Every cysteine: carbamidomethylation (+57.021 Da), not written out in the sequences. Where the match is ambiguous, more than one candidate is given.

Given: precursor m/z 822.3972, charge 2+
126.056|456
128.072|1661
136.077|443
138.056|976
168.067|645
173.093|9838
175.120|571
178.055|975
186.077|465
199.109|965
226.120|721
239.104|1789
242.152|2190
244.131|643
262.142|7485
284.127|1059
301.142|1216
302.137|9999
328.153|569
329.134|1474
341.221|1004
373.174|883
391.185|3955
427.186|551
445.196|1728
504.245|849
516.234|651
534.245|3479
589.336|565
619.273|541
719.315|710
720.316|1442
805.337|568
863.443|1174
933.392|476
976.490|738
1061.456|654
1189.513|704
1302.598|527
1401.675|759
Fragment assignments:
b2: 226.12
y7: 589.34
y10: 976.49
Match: PQDNNVSNWGGAASVK
Reliability: 45%
Precursor neutral mass: 1642.780 Da

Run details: The sample analysed here came from Homo sapiens. Sample conditions: strain: Jurkat clone E6-1; material: cells; medium: RPMI-1640 with 10% FBS. Protein cleavage by trypsin. MS instrument: Q Exactive. Fragments with a clear isotope pattern were recalculated as singly charged ions.